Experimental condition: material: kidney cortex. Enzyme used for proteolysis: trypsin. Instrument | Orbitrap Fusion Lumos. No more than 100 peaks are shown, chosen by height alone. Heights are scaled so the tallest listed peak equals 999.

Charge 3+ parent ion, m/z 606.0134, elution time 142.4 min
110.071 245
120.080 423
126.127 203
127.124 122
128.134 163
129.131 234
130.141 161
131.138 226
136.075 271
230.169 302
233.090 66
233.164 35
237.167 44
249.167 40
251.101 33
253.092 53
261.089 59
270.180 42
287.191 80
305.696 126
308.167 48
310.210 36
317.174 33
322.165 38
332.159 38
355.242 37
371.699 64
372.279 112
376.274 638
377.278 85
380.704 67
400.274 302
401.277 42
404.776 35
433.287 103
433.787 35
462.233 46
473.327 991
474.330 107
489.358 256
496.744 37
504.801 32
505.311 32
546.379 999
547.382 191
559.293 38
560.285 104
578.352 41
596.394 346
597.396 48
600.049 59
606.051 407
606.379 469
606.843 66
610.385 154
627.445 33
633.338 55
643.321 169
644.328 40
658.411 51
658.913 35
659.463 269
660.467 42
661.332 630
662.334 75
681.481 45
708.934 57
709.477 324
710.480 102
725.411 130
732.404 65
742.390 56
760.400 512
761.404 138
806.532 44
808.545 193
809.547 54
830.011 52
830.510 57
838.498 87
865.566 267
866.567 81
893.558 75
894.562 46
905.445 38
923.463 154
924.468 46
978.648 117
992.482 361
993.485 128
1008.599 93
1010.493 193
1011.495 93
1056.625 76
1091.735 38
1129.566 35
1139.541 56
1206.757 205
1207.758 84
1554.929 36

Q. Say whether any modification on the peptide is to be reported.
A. Yes, the peptide carries a TMT 6/10/11-plex tag on the N-terminus and a TMT 6/10/11-plex tag on K12.

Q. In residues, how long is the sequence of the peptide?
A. A total of 12 residues.

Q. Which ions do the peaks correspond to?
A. y(1) at 376.274; y(2) at 489.358; y(3) at 546.379; y(4) at 659.463; y(5) at 806.532; y(6) at 893.558; y(7) at 1056.625; y(8)++ at 578.352; b(3) at 560.285; b(4) at 661.332; b(5) at 760.400; b(6) at 923.463; b(7) at 1010.493; b(4)-H2O at 643.321; b(5)-H2O at 742.390; b(6)-H2O at 905.445; b(7)-H2O at 992.482; a(4) at 633.338; a(5) at 732.404; int(YS-H2O) at 233.090; int(YS) at 251.101; immonium F at 120.080; immonium Y at 136.075; whole tag at 230.169; reporter at 126.127; reporter at 127.124; reporter at 128.134; reporter at 129.131; reporter at 130.141; reporter at 131.138; y(1) isotope at 377.278; y(3) isotope at 547.382; b(4)-H2O isotope at 644.328; y(4) isotope at 660.467; b(4) isotope at 662.334; b(5) isotope at 761.404; y(6) isotope at 894.562; b(6) isotope at 924.468; b(7)-H2O isotope at 993.485; b(7) isotope at 1011.495

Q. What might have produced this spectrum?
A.
- [TMT6plex]-ESNTVYSFLGLK[TMT6plex]	99%
Further peaks fit a co-eluting peptide: [TMT6plex]-GIPVLVGLLDHPK[TMT6plex] (3+), giving b(2) at 400.274; y(2) at 473.327; b(4) at 596.394; y(3) at 610.385; b(5) at 709.477; y(4) at 725.411; b(6) at 808.545; y(5) at 838.498; b(7) at 865.566; b(8) at 978.648; y(7) at 1008.599; b(9) at 1091.735; b(10) at 1206.757